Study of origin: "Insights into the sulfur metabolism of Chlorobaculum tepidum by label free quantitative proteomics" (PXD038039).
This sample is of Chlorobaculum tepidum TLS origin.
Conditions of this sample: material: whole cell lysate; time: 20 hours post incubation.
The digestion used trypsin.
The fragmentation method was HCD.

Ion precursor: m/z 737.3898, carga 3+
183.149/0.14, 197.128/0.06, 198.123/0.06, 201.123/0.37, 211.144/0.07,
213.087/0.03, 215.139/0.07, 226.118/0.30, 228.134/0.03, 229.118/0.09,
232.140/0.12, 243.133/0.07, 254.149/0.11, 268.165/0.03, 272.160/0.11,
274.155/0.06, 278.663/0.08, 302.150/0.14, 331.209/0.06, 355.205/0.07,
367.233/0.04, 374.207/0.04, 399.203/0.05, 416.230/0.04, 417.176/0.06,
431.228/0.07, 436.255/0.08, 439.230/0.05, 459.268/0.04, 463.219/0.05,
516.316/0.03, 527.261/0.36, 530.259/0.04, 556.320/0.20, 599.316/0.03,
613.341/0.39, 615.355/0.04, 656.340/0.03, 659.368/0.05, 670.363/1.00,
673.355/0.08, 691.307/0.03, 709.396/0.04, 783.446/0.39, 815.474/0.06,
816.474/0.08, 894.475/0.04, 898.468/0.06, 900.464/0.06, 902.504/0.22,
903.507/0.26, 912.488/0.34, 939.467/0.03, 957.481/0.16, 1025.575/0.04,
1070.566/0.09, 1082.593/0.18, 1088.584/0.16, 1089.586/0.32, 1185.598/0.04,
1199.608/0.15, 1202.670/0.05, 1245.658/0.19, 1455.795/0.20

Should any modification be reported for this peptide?
No reportable modification.

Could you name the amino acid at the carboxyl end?
Residue: arginine (R).

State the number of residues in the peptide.
Length: 21 residues.

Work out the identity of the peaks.
232.140	y2+
331.209	y3+
459.268	y4+
556.320	y5+
278.663	y5++
613.341	y6+
670.363	y7+
783.446	y8+
912.488	y9+
1025.575	y10+
1082.593	y11+
1245.658	y12+
1455.795	y14+
229.118	b2+
530.259	b5+
1185.598	b11+
894.475	y9-H2O+
201.123	a2+
183.149	IP-CO internal
198.123	PQ-CO internal
211.144	IP internal
215.139	IE-CO internal
226.118	PQ internal
228.134	QV internal
243.133	IE internal
268.165	IPG internal
302.150	PGF internal
374.207	PIY internal
399.203	PGFP internal
431.228	PIYG internal
436.255	PQPI internal
463.219	YGIE internal
527.261	PGFPQ internal
599.316	PQPIY internal
656.340	PQPIYG internal
673.355	PIYGIE internal

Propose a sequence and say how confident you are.
- DIPGFPQPIYGIELGGPQVGR: secure
Likely also present: VATLWSSLQQALR (2+, m/z 736.92): b3+ 272.160, y5+ 615.355, y7+ 815.474, y8+ 902.504, y9+ 1088.584